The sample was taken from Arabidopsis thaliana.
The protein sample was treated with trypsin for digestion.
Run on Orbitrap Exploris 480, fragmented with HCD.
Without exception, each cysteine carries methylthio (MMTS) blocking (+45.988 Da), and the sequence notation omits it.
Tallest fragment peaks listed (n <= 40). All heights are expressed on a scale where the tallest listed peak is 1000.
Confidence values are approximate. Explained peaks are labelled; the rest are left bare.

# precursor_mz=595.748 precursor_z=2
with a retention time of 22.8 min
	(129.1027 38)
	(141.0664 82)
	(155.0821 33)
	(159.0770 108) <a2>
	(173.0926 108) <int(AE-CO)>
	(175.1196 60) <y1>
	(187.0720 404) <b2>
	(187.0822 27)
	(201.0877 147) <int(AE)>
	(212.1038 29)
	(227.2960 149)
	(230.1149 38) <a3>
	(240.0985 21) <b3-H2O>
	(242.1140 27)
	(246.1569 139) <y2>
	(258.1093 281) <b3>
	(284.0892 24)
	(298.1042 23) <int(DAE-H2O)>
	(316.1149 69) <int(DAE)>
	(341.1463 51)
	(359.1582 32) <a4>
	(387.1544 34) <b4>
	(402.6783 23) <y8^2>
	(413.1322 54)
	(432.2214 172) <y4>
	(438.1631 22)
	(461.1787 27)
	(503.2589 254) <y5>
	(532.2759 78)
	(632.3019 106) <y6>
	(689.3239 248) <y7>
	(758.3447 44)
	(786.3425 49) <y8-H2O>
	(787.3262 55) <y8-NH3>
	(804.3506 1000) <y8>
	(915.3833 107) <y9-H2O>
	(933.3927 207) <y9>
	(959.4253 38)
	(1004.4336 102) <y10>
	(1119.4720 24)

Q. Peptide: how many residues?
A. Length: 12 residues.

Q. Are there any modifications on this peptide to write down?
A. Yes, specifically deamidation on N5.

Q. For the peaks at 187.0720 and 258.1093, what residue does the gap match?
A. Taking the difference yields 71.0373, in agreement with alanine (A), residue mass 71.0371.

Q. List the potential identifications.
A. ADAEN[Deamidated]GEAGEAR - firm

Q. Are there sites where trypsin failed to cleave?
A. No, none.

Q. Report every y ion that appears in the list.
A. y1, y2, y4, y5, y6, y7, y8, y9 and y10.

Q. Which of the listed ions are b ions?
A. b2, b3 and b4.